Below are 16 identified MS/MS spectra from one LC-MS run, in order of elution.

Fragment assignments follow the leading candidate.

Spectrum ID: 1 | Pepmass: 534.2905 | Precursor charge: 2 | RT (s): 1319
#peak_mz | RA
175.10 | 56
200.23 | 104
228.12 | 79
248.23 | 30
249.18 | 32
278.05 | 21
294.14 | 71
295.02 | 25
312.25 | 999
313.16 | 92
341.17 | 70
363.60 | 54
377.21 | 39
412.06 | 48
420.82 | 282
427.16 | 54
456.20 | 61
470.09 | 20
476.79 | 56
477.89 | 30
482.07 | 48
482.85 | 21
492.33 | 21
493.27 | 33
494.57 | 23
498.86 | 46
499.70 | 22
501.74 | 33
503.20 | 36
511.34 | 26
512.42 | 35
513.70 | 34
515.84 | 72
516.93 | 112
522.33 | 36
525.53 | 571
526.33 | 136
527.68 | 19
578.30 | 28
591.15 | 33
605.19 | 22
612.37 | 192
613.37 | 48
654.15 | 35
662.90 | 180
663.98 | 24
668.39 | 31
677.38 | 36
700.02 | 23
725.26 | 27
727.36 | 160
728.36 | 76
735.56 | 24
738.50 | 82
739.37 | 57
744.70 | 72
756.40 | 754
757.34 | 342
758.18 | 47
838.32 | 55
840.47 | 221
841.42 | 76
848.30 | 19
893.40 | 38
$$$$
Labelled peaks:
y1	175.10
y2	312.25
y3	427.16
y5	612.37
y6	727.36
y7	840.47
y7++	420.82
b2	228.12
b3	341.17
b4	456.20
b7	756.40
b8	893.40
y2-H2O	294.14
b7-H2O	738.50
a2	200.23
prec-H2O++	525.53
b7 isotope	757.34
y7 isotope	841.42
First choice: NILDGKDHR
Certainty: 99%
Calculated monoisotopic mass: 1066.5520 Da
Precursor mass error: +13.6 ppm

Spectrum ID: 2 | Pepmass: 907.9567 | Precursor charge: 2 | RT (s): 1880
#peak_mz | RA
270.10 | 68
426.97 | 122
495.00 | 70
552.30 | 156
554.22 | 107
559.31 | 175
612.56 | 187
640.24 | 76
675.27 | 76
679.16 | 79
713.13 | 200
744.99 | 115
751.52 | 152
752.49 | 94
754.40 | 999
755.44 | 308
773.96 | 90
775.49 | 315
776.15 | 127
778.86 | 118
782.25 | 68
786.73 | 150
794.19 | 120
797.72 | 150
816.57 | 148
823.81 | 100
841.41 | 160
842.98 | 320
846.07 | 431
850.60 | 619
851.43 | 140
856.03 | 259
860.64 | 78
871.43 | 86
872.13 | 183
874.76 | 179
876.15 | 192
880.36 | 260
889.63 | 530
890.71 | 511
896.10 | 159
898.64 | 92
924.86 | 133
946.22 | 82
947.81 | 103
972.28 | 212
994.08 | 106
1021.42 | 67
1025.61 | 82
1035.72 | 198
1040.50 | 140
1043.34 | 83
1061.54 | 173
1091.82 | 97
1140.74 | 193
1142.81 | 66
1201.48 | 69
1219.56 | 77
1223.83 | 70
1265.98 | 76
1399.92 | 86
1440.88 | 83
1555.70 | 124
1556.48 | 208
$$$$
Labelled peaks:
y5	640.24
y7	754.40
y11	1140.74
y16++	850.60
b6	675.27
b8	889.63
b10	1061.54
b14	1440.88
b15	1555.70
b8-H2O	871.43
y7 isotope	755.44
First choice: DVTTEETIGDGGHKDIK
Certainty: 99%
Calculated monoisotopic mass: 1813.8694 Da
Precursor mass error: +16.2 ppm

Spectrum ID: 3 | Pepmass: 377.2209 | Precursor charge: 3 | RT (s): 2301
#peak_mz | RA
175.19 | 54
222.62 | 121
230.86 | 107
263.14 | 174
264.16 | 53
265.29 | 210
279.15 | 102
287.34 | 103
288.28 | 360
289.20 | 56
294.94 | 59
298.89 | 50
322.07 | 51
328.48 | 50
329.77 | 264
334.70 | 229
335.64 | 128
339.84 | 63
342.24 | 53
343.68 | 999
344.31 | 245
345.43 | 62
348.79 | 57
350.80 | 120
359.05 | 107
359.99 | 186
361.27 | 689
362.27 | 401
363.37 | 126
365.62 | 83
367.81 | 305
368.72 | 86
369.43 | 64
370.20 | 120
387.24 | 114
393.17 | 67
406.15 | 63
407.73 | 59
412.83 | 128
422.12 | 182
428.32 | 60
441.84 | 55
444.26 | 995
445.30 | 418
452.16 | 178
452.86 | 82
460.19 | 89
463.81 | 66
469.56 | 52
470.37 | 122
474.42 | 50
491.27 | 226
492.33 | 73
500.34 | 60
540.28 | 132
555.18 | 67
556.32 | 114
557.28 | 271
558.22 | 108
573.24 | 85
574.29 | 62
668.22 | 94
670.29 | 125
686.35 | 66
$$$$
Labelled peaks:
y1	175.19
y2	288.28
y3	387.24
y5	573.24
y5++	287.34
b5	557.28
b5++	279.15
b8++	422.12
b4++ or y4++	222.62
y6++ or b6++	343.68
y4 or b4	444.26
b5 isotope	558.22
First choice: ARTDLEGVLR
Certainty: 99%
Calculated monoisotopic mass: 1128.6251 Da
Precursor mass error: +13.9 ppm

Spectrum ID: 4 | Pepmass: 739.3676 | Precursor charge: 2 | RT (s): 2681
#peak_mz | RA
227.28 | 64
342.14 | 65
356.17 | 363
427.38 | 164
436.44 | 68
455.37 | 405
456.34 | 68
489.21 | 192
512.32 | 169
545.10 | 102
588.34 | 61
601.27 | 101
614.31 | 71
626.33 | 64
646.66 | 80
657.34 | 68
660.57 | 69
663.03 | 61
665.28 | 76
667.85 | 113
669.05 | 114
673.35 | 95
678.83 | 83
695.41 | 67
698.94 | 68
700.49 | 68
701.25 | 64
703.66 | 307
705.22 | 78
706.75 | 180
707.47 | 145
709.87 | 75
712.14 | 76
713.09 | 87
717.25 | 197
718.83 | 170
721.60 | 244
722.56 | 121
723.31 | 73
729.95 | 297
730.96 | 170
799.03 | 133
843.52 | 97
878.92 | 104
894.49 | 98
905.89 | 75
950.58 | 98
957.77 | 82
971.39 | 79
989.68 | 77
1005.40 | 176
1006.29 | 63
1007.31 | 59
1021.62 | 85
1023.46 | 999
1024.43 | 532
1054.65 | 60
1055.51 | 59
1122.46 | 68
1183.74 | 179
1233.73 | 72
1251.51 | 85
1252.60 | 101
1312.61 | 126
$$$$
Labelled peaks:
y9	1023.46
y9++	512.32
y10	1122.46
y11	1251.51
y11++	626.33
b2	227.28
b3	356.17
b4	455.37
b10	1054.65
b11	1183.74
b12	1312.61
y9-H2O	1005.40
y11-H2O	1233.73
a4	427.38
b4 isotope	456.34
y9-H2O isotope	1006.29
y9 isotope	1024.43
First choice: LIEVPTDKSAEEM[+15.9949]
Certainty: 99%
Calculated monoisotopic mass: 1476.7018 Da
Precursor mass error: +12.8 ppm

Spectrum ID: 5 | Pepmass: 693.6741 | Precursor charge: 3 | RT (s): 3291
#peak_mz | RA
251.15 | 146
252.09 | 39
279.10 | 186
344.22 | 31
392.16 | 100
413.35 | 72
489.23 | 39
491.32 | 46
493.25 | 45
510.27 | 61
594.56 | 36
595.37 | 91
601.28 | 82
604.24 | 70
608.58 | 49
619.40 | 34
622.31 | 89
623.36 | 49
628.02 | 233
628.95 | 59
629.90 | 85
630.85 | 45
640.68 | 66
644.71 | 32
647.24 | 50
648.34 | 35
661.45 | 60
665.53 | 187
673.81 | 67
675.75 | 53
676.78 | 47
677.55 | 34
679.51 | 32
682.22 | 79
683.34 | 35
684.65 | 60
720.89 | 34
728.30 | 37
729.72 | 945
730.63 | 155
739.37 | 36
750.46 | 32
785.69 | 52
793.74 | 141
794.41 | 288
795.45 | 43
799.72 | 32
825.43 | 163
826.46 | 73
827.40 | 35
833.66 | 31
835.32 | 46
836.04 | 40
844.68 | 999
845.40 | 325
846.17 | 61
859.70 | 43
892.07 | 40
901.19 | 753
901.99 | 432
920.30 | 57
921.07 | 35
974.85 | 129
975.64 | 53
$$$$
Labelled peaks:
y10++	629.90
y11++	665.53
y13++	729.72
y15++	844.68
y16++	901.19
y16+++	601.28
y17++	974.85
b2	279.10
b3	392.16
b4	493.25
b5	622.31
b7	750.46
b5-H2O	604.24
a2	251.15
y14++ or b15++	793.74
First choice: MFITEGAANYPSMTAYRR
Certainty: 99%
Calculated monoisotopic mass: 2077.9714 Da
Precursor mass error: +14.0 ppm

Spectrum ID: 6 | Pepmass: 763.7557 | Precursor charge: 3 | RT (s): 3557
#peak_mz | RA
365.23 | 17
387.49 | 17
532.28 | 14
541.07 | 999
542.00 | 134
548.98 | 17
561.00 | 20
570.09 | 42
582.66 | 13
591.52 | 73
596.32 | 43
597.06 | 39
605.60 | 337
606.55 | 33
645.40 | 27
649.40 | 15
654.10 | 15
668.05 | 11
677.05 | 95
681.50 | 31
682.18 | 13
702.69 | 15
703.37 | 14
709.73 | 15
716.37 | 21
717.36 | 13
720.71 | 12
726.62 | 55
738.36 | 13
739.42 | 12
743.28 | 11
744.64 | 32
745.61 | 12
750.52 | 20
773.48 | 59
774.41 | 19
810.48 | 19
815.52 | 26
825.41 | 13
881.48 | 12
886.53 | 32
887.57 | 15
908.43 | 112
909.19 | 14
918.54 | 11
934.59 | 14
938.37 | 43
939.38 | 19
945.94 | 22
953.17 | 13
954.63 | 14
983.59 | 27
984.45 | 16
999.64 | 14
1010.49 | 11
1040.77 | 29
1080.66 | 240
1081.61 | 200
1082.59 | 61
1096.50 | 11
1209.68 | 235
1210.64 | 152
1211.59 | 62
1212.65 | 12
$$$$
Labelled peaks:
y7	773.48
y8	886.53
y9	983.59
y10	1080.66
y10++	541.07
b15	1209.68
b15++	605.60
b15-H2O++	596.32
y7 isotope	774.41
y8 isotope	887.57
y9 isotope	984.45
y10 isotope	1081.61
b15 isotope	1210.64
First choice: AKEAPASGAAGGAGIPPIPPVDFAK
Certainty: 90%
Calculated monoisotopic mass: 2288.2165 Da
Precursor mass error: +12.6 ppm

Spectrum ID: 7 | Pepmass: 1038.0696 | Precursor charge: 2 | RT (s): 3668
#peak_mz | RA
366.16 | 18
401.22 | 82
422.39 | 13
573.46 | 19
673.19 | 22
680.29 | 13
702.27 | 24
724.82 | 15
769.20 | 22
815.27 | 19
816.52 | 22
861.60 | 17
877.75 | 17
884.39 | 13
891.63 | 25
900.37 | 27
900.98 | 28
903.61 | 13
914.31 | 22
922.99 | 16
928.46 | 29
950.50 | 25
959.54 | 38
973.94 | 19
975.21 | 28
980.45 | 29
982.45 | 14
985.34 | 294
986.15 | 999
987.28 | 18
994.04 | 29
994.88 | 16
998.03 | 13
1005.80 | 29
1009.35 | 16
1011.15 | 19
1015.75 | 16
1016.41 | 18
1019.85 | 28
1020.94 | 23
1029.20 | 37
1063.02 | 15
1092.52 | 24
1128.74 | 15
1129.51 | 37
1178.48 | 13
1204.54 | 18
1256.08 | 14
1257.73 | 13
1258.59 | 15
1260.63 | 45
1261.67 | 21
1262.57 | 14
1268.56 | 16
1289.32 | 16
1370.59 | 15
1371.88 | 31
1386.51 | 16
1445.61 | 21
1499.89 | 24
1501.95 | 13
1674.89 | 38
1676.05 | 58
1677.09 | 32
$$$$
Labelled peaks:
y3	401.22
y6	702.27
y8	928.46
y13	1499.89
y16++	900.37
b11	1260.63
b15	1674.89
y16-H2O++	891.63
b10-H2O	1129.51
prec-H2O++	1029.20
b11 isotope	1261.67
First choice: FKKGDELETVILSVDPER
Certainty: 90%
Calculated monoisotopic mass: 2074.0946 Da
Precursor mass error: +14.5 ppm

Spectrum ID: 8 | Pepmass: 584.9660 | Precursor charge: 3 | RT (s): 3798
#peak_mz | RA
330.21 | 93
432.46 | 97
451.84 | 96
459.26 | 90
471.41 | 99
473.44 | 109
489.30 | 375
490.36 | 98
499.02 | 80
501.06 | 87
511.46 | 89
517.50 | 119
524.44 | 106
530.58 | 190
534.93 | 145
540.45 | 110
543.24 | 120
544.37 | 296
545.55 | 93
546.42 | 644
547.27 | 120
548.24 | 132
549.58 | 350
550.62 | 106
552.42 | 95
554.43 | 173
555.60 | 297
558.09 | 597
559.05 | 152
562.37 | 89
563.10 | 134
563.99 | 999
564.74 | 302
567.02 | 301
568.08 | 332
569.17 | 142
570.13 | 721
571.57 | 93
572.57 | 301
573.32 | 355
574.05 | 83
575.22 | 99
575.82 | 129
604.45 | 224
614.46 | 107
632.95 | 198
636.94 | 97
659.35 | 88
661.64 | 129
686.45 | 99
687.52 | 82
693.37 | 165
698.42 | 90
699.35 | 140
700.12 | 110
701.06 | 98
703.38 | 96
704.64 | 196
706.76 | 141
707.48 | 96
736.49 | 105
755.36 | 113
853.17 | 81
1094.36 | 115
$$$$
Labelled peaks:
y5	489.30
y6	546.42
y7	659.35
y13++	636.94
b6	693.37
b11++	604.45
b12++	632.95
b13++	661.64
y5 isotope	490.36
y6 isotope	547.27
First choice: AYDMVLNGTELGGGSIR
Certainty: 90%
Calculated monoisotopic mass: 1751.8512 Da
Precursor mass error: +14.2 ppm

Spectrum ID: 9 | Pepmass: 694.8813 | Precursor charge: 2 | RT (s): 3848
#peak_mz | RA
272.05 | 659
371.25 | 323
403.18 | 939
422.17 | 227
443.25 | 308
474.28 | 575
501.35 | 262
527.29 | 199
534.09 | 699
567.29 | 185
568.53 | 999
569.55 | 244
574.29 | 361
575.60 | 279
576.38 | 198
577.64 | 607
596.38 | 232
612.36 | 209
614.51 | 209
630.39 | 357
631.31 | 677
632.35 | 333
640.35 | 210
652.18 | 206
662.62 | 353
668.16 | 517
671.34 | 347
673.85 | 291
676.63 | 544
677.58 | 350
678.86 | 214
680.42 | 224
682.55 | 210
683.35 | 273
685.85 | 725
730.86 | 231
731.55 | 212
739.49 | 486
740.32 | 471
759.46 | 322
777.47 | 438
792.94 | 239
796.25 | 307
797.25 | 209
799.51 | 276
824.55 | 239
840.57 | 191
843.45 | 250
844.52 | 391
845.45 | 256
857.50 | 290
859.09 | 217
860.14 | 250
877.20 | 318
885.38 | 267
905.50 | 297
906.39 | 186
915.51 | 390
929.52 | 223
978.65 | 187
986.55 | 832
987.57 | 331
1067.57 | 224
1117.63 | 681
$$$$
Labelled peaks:
y3	403.18
y4	474.28
y6	630.39
y7	777.47
y8	905.50
b4	371.25
b6	612.36
b7	759.46
b9	915.51
b10	986.55
b11	1117.63
b8-NH3	799.51
a3 or y2	272.05
prec-H2O++	685.85
y8 isotope	906.39
b10 isotope	987.57
First choice: AVEALQFGVAMPR
Certainty: 99%
Calculated monoisotopic mass: 1387.7282 Da
Precursor mass error: +14.3 ppm

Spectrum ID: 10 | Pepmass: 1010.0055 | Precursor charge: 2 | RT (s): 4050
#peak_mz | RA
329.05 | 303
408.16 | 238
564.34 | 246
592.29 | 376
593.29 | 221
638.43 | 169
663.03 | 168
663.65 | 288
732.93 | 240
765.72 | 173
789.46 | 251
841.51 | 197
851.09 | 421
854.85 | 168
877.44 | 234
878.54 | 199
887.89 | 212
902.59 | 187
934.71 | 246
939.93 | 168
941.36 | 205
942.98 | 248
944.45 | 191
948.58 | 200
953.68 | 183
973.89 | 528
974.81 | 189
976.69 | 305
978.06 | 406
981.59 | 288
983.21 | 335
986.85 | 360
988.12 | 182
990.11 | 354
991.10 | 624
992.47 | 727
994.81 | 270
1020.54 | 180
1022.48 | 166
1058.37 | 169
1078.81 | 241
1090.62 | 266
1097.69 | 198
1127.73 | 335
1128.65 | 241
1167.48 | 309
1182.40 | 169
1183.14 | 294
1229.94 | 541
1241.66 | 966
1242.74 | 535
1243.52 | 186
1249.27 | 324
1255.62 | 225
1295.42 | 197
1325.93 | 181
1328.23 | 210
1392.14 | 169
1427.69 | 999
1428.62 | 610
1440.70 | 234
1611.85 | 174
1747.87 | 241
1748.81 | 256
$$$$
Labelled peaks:
y7	789.46
y8	902.59
y11	1241.66
y13	1427.69
y15	1611.85
b3	408.16
b5	592.29
b16	1747.87
a5	564.34
y11 isotope	1242.74
y13 isotope	1428.62
b16 isotope	1748.81
First choice: M[+15.9949]LM[+15.9949]AIGEPELLDTSVDPR
Certainty: 90%
Calculated monoisotopic mass: 2017.9700 Da
Precursor mass error: +13.1 ppm

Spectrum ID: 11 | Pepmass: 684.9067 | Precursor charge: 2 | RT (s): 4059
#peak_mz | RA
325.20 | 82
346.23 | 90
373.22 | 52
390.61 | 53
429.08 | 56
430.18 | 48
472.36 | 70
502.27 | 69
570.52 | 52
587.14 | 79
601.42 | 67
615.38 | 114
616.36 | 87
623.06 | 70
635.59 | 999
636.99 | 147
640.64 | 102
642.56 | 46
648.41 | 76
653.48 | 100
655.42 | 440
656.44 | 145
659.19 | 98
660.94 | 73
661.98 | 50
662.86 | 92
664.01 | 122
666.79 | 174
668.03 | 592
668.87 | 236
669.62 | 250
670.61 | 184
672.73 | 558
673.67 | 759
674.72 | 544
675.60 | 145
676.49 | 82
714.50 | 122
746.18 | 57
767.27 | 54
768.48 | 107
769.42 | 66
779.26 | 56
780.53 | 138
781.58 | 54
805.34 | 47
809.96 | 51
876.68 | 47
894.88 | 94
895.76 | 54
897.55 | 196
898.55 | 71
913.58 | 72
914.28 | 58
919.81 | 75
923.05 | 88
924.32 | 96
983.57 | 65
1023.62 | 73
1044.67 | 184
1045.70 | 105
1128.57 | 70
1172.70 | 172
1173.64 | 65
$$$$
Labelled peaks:
y3	346.23
y6	655.42
y7	768.48
y8	897.55
y9	1044.67
y11	1172.70
y12++	635.59
b4	325.20
b5	472.36
b6	601.42
b7	714.50
b10	1023.62
y6 isotope	656.44
y7 isotope	769.42
y8 isotope	898.55
y9 isotope	1045.70
y11 isotope	1173.64
First choice: VPGAFEIPLVAQK
Certainty: 99%
Calculated monoisotopic mass: 1367.7813 Da
Precursor mass error: +12.8 ppm

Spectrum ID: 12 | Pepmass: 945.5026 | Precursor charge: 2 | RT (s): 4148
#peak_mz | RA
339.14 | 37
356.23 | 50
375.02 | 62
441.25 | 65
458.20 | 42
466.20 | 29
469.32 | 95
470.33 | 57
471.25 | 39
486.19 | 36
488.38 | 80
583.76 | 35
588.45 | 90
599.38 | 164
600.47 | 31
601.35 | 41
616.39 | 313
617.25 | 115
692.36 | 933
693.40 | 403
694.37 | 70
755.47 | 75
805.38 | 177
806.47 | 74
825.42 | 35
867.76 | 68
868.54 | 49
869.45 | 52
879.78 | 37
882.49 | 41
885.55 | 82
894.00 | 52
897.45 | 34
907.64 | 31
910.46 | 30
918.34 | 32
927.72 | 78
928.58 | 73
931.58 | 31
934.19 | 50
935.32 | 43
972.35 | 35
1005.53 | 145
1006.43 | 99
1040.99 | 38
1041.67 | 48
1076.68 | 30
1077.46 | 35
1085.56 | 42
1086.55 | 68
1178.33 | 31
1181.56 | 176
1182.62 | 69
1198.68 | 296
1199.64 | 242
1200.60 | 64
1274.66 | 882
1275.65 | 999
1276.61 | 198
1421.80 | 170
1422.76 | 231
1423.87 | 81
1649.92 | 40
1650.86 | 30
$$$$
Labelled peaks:
y3	466.20
y5	692.36
y6	805.38
y8	1005.53
y9	1076.68
y11	1274.66
y12	1421.80
b3	356.23
b4	469.32
b5	616.39
b8	885.55
b10	1085.56
b11	1198.68
b3-NH3	339.14
b5-NH3	599.38
b11-NH3	1181.56
a4	441.25
a5	588.45
b5-NH3 isotope	600.47
b5 isotope	617.25
y5 isotope	693.40
y6 isotope	806.47
y8 isotope	1006.43
b11-NH3 isotope	1182.62
b11 isotope	1199.64
First choice: LQNLFPTAAEIPEQYR
Certainty: 99%
Calculated monoisotopic mass: 1888.9683 Da
Precursor mass error: +11.8 ppm

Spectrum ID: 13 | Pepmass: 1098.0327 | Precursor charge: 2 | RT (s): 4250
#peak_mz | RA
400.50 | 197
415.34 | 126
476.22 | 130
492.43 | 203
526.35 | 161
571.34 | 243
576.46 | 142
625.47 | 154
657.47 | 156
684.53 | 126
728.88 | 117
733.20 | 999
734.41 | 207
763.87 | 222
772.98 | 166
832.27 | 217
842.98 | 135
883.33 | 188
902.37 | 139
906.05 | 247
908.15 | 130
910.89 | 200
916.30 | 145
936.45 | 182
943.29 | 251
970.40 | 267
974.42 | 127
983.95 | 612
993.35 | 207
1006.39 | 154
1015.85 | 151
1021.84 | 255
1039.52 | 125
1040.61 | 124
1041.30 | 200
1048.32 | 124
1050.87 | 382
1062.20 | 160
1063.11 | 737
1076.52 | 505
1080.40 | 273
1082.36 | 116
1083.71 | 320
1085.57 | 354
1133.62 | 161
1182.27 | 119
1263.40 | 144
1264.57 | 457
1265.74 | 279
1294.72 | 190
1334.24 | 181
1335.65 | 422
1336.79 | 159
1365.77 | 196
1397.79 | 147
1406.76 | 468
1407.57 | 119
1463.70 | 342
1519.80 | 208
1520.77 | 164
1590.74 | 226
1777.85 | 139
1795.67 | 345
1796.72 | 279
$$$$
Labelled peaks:
y6	684.53
y9	970.40
y10	1133.62
y11	1264.57
y12	1335.65
y13	1406.76
y14	1519.80
y15	1590.74
b16	1795.67
b16-H2O	1777.85
a8	832.27
y11 isotope	1265.74
y12 isotope	1336.79
y13 isotope	1407.57
y14 isotope	1520.77
b16 isotope	1796.72
First choice: C[+57.0215]DESIALAAMYTANHFPGVK
Certainty: 99%
Calculated monoisotopic mass: 2194.0187 Da
Precursor mass error: +14.6 ppm

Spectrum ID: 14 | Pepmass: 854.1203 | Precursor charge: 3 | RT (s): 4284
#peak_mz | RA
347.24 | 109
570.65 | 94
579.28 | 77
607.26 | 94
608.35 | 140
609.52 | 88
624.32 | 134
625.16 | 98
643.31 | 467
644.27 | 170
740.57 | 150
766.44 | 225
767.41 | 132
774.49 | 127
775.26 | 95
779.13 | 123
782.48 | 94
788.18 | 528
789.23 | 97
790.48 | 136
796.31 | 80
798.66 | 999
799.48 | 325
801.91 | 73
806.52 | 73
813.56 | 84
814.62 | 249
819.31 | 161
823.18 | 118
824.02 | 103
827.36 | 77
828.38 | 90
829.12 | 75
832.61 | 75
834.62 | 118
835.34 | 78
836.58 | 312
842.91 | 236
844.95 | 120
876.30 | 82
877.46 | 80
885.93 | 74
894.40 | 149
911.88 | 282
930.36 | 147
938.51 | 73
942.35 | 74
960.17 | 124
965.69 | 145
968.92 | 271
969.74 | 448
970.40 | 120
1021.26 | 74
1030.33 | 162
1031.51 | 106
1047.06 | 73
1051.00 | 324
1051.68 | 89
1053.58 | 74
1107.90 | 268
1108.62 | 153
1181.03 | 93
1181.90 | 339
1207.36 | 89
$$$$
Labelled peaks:
y8	814.62
y15++	798.66
y17++	911.88
y19++	1051.00
y20++	1107.90
y21+++	788.18
b3	347.24
b5	624.32
b8	965.69
b5-NH3	607.26
b7-NH3	835.34
y16+++ or y6-H2O	570.65
First choice: AQM[+15.9949]NYDLIPAVIYTHPEIATVGK
Certainty: 90%
Calculated monoisotopic mass: 2559.3043 Da
Precursor mass error: +13.6 ppm

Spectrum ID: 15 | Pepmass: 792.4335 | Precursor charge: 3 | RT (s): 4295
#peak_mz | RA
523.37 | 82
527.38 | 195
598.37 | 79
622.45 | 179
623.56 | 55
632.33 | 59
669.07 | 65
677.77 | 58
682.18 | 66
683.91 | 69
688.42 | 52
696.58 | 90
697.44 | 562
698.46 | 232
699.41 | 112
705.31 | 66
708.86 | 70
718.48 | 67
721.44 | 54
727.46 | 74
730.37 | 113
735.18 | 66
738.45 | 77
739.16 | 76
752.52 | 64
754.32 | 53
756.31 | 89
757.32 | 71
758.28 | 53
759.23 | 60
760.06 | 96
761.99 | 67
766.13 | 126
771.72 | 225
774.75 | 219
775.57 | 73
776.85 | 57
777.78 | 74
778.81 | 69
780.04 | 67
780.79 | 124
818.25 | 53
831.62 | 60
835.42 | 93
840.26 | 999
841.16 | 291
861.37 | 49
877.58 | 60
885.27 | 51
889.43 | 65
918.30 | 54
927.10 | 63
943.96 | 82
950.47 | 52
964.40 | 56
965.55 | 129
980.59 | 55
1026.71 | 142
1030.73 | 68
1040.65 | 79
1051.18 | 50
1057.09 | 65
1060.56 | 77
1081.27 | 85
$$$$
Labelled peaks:
y5	523.37
y6	622.45
y7	721.44
y8	835.42
y15++	840.26
b5	527.38
b7	697.44
y6 isotope	623.56
b7 isotope	698.46
First choice: VAKDLGIPEEVM[+15.9949]LENVVFTGAK
Certainty: 90%
Calculated monoisotopic mass: 2374.2454 Da
Precursor mass error: +14.0 ppm

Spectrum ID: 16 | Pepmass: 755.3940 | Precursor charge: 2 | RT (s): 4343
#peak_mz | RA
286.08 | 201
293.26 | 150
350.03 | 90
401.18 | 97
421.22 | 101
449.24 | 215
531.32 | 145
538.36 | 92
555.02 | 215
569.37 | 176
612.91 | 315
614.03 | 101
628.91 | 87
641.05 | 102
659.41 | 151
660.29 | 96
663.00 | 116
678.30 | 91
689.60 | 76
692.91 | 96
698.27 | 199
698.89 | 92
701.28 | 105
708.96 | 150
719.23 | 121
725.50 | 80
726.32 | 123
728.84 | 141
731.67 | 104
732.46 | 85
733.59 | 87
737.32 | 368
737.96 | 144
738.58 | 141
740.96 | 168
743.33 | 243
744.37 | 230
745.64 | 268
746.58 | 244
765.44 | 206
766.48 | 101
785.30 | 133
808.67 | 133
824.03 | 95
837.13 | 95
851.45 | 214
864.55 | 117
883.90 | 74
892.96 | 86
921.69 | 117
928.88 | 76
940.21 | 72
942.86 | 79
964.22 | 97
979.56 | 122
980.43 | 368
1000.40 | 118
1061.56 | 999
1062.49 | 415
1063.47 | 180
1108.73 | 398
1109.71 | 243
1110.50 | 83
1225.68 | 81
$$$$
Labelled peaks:
y4	538.36
y7	851.45
y9	1061.56
y9++	531.32
y10++	612.91
b3	286.08
b4	449.24
b6	659.41
a4	421.22
y9 isotope	1062.49
First choice: VGEYPITPDFMLK
Certainty: 90%
Calculated monoisotopic mass: 1508.7585 Da
Precursor mass error: +9.9 ppm

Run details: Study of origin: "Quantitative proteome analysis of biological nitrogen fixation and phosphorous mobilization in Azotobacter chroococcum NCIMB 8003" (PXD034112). Protease: trypsin. Which instrument and fragmentation? Orbitrap Fusion and CID. Fragments were measured at unit resolution, so match them within 0.5 m/z.